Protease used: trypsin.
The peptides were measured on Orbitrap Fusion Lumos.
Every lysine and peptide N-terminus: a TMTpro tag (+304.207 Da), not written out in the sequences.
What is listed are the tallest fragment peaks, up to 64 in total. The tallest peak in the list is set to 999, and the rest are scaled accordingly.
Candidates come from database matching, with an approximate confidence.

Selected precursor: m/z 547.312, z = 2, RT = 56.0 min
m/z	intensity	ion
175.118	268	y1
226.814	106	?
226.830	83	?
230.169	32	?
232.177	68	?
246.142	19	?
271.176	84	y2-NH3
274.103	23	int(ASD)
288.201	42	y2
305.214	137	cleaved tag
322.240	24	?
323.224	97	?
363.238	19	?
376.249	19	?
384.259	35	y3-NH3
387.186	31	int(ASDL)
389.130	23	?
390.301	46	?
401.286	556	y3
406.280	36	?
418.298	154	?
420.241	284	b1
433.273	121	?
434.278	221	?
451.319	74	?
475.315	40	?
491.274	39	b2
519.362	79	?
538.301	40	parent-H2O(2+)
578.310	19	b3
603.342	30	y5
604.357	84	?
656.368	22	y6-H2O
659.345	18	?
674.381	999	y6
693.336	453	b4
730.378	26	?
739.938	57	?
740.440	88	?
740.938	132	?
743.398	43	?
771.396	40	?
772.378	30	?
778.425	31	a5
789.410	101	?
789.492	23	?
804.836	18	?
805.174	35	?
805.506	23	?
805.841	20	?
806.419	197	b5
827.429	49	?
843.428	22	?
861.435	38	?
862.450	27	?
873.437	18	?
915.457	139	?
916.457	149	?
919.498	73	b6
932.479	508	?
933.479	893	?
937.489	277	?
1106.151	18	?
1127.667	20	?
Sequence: DASDLLR (confidence 0.99)
Mods: only the fixed ones | Calculated mass: 1092.6100 Da | Explained intensity: 45% | Cleavages seen: 6 of 6 | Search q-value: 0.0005 | Measured neutral mass: 1092.609 Da | Stretches of unproven order: none